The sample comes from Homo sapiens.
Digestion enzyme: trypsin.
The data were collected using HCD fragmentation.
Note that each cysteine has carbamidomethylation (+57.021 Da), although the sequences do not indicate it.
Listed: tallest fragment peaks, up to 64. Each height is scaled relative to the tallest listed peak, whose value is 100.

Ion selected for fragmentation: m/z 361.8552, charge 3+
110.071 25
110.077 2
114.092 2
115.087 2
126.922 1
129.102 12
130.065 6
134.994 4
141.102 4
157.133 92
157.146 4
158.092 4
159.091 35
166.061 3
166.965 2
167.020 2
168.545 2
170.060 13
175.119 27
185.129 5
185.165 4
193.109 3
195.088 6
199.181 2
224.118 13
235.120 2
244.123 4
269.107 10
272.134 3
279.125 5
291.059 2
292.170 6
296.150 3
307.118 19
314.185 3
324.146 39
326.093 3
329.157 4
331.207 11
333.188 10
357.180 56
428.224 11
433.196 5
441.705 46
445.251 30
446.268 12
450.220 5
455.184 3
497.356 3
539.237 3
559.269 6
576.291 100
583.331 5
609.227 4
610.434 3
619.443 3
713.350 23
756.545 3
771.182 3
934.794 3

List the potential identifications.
{"AIWHMNGVR": 0.99}

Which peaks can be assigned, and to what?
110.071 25 imm(H)
110.077 2 ?
114.092 2 ?
115.087 2 ?
126.922 1 ?
129.102 12 ?
130.065 6 ?
134.994 4 ?
141.102 4 ?
157.133 92 a2
157.146 4 ?
158.092 4 y1-NH3
159.091 35 imm(W)
166.061 3 ?
166.965 2 ?
167.020 2 ?
168.545 2 ?
170.060 13 ?
175.119 27 y1
185.129 5 b2
185.165 4 ?
193.109 3 ?
195.088 6 ?
199.181 2 ?
224.118 13 ?
235.120 2 ?
244.123 4 ?
269.107 10 internal HM
272.134 3 ?
279.125 5 ?
291.059 2 ?
292.170 6 ?
296.150 3 internal WH-CO
307.118 19 ?
314.185 3 y3-NH3
324.146 39 internal WH
326.093 3 ?
329.157 4 ?
331.207 11 y3
333.188 10 ?
357.180 56 y6²⁺
428.224 11 y4-NH3
433.196 5 ?
441.705 46 y7-NH3²⁺
445.251 30 y4
446.268 12 ?
450.220 5 y7²⁺
455.184 3 internal WHM
497.356 3 ?
539.237 3 ?
559.269 6 y5-NH3
576.291 100 y5
583.331 5 ?
609.227 4 ?
610.434 3 ?
619.443 3 ?
713.350 23 y6
756.545 3 ?
771.182 3 ?
934.794 3 ?

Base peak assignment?
That's y5 at m/z 576.291, in other words the last 5 residues (MNGVR), charge 1+.

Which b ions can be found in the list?
b2.

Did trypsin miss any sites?
No missed cleavages.

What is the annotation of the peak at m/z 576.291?
Identity of m/z 576.291: y5 - the last 5 residues (MNGVR), charge 1+.